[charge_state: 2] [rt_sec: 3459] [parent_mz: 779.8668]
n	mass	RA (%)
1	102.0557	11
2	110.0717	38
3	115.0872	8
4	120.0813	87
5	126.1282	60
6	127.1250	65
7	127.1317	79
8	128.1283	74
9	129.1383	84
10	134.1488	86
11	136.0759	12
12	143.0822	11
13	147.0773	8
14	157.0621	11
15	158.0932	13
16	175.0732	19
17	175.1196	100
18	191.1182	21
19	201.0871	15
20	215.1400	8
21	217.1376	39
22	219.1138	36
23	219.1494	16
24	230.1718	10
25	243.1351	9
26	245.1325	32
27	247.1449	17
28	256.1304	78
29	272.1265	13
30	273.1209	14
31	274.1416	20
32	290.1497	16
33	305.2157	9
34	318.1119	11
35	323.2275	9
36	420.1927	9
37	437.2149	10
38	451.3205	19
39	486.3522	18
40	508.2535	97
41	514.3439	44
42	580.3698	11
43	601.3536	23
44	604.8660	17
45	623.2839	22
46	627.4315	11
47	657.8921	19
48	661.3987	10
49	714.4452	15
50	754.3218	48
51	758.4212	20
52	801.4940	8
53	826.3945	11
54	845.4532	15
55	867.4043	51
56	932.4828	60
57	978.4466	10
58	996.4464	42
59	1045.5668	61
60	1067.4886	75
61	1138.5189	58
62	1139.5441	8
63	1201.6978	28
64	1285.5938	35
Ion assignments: 102.0557: E immonium | 115.0872: AA-CO internal | 120.0813: F immonium | 143.0822: AA internal | 147.0773: a2 | 157.0621: b2-H2O | 158.0932: y1-NH3 | 175.0732: b2 | 175.1196: y1 | 191.1182: FA-CO internal | 201.0871: AE internal | 215.1400: EI-CO internal | 217.1376: IM-CO internal | 219.1138: FA internal | 219.1494: VF-CO internal | 243.1351: EI internal | 245.1325: IM internal | 247.1449: VF internal | 256.1304: b3-H2O | 272.1265: AAE internal | 273.1209: y2-NH3 | 274.1416: b3 | 290.1497: y2 | 318.1119: MDA internal | 420.1927: y3-NH3 | 437.2149: y3 | 508.2535: y4 | 623.2839: y5 | 754.3218: y6 | 867.4043: y7 | 978.4466: y8-H2O | 996.4464: y8 | 1067.4886: y9 | 1138.5189: y10 | 1285.5938: y11
Candidates:
1. SSVFAAEIMDAFDR 0.99
Molecular formula: C68H103N17O23S
Bonds covered: 12 of 13
From protein: Bcl-2-related ovarian killer protein (Bok, O35425)

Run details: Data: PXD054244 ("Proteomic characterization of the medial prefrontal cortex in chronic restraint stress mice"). Organism: Mus musculus. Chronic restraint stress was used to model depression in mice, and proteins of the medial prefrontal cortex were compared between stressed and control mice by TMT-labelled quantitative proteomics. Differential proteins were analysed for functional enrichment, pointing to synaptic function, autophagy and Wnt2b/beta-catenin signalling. Sample details: material: medial prefrontal cortex. Protein cleavage by trypsin. MS/MS acquired on Orbitrap Fusion Lumos.